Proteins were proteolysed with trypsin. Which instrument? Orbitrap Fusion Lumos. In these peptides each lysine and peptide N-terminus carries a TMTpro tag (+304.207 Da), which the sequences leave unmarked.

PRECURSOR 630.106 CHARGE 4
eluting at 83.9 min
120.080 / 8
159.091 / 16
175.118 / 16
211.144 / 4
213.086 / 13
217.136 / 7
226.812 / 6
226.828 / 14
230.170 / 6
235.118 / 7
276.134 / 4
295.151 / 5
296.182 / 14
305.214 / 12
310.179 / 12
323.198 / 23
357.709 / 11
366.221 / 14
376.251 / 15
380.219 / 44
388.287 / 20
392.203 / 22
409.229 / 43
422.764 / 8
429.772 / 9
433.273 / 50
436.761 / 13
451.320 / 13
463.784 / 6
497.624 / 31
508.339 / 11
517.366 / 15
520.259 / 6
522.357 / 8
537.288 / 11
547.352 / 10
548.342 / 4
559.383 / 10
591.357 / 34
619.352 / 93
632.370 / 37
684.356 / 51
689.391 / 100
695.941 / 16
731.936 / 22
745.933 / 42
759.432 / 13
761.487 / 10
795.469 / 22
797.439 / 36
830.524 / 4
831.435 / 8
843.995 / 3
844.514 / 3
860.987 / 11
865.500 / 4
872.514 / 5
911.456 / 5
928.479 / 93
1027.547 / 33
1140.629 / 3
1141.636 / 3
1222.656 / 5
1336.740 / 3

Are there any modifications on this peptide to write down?
No, none.

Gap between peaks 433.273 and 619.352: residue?
The residue matching the gap of 186.079 is tryptophan (W), residue mass 186.079.

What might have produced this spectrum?
AGWPDKNLVMLFQPHR
Certainty: 0.99

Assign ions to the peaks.
120.080 (imm. F), 159.091 (imm. W), 175.118 (y1), 213.086 (int PD), 235.118 (int PH), 276.134 (int FQ), 295.151 (y2-NH3), 305.214 (tag ion), 376.251 (b1), 392.203 (y3-NH3), 409.229 (y3), 433.273 (b2), 520.259 (y4-NH3), 537.288 (y4), 547.352 (int KN), 591.357 (a3), 619.352 (b3), 632.370 (b6++), 684.356 (y5), 689.391 (b7++), 745.933 (b8++), 759.432 (int PDKN), 795.469 (b9++), 797.439 (y6), 831.435 (b5), 843.995 (y11++), 860.987 (b10++), 872.514 (int PDKNL), 911.456 (y7-NH3), 928.479 (y7), 1027.547 (y8), 1140.629 (y9), 1141.636 (y9 iso1)

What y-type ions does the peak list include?
y1, y3, y4, y5, y6, y7, y8, y9 and y11.

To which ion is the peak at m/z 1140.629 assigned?
That's y9 at m/z 1140.629, in other words the last 9 residues (LVMLFQPHR), charge 1+.